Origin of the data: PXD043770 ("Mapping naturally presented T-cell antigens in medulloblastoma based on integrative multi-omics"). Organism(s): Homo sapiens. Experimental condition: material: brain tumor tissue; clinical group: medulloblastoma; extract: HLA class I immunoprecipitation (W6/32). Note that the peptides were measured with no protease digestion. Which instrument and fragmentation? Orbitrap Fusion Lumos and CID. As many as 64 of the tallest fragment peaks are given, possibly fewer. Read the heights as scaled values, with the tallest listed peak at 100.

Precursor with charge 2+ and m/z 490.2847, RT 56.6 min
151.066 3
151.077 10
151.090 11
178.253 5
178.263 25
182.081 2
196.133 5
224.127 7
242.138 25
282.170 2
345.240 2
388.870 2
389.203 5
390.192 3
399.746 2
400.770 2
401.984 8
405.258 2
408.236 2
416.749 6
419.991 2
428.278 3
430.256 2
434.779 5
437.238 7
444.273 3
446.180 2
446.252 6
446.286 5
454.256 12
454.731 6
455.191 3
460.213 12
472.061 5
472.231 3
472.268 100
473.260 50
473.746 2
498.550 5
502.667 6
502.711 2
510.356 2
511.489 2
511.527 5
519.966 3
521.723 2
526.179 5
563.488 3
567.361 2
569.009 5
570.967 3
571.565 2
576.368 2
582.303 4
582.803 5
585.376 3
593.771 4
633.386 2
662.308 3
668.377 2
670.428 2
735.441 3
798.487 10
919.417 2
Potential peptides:
- FPLKALQY 90%
Modified residues: none; Precursor error: +1.0 ppm; Intensity explained: 6%; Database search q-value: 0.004; From protein: Phospholipid-transporting ATPase IA (ATP8A1, Q9Y2Q0)
Fragment matches:
  182.081 y1
  399.746 b7++
  408.236 y7-NH3++
  416.749 y7++
  670.428 b6
  735.441 y6
  798.487 b7